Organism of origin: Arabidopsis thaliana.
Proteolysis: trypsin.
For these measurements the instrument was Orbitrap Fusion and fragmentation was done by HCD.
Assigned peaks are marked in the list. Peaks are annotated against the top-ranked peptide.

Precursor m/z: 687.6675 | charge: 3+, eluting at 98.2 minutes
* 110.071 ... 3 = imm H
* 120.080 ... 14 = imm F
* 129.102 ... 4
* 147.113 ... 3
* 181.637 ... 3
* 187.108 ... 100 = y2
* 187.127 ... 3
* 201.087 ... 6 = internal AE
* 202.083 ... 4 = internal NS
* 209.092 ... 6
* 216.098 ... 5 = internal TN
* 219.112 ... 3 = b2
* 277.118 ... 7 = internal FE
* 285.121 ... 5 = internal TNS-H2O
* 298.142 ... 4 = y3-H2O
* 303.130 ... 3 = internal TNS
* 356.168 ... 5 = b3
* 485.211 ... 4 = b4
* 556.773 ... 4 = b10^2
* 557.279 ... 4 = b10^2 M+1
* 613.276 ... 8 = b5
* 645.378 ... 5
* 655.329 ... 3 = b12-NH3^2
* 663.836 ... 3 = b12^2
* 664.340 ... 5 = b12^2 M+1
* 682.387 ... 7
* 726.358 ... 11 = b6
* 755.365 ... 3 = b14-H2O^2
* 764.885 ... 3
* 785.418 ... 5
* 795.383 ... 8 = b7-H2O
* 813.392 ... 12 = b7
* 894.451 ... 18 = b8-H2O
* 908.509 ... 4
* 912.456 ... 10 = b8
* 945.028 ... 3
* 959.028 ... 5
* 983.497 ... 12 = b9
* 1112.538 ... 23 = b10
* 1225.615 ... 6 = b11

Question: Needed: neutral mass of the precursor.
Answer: It is 2059.981 Da, since (m/z − 1.00728) × 3 gives that value.

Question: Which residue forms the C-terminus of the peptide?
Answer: Alanine, written A.

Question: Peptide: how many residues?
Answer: Its length is 19 residues.

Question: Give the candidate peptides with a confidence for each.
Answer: AFHEQLSVAEITNSAFEPA
Confidence: high
Competing matches: none in contention

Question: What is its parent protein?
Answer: Tubulin alpha-2 chain (TUBA2, B9DGT7), residues 281 to 299 (not unique: other genes encoding it, 4).